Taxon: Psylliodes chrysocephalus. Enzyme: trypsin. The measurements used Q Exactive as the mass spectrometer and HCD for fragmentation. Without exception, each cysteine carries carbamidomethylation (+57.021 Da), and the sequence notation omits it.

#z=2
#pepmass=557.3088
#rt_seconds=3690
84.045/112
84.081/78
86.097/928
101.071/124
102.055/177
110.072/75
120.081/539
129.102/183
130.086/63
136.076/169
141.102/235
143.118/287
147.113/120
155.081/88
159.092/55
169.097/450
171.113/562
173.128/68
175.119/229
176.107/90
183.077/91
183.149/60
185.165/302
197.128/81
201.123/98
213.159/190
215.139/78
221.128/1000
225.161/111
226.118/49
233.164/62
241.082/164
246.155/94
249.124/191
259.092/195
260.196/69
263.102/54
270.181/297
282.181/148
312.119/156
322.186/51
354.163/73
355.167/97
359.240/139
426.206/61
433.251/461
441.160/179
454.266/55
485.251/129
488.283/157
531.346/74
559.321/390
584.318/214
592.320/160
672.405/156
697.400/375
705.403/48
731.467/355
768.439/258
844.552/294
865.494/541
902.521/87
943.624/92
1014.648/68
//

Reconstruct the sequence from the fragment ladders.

In neutral form, the 2+ precursor at m/z 557.3088 has a mass of 1112.603 Da.

y ions: C-terminus first, starting mass water plus a proton (19.018):
y1 175.119: +156.101 = R
y2 322.186: +147.067 = F
y3 485.251: +163.065 = Y
y4 584.318: +99.067 = V
y5 697.400: +113.082 = L/I
y6 768.439: +71.039 = A
y7 865.494: +97.055 = P
Taking the last y ion from MH+ leaves 248.12 = a gap (could be F + T, in either order)

Together the steps give <gap 248.12>PALVYFR, with each open stretch written as its mass. Any L could be I.

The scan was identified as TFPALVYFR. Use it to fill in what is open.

TF weighs 248.116, for the gap of 248.12.
The peptide's calculated mass is 1112.602 Da.

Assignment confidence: confident
Annotated peaks: 86.10 [imm(L/I)] | 120.08 [imm(F)] | 136.08 [imm(Y)] | 141.10 [PA-28 internal] | 169.10 [PA internal] | 175.12 [y1] | 185.17 [LV-28 internal] | 213.16 [LV internal] | 221.13 [a2] | 249.12 [b2] | 282.18 [PAL internal] | 322.19 [y2] | 433.25 [y7^2] | 485.25 [y3] | 584.32 [y4] | 697.40 [y5] | 768.44 [y6] | 865.49 [y7]
Likely co-fragmented peptide: VAVLSLTGIIK/2 at m/z 557.37, with 147.11 [y1] | 171.11 [b2] | 260.20 [y2] | 270.18 [b3] | 531.35 [y5] | 731.47 [y7] | 844.55 [y8] | 943.62 [y9]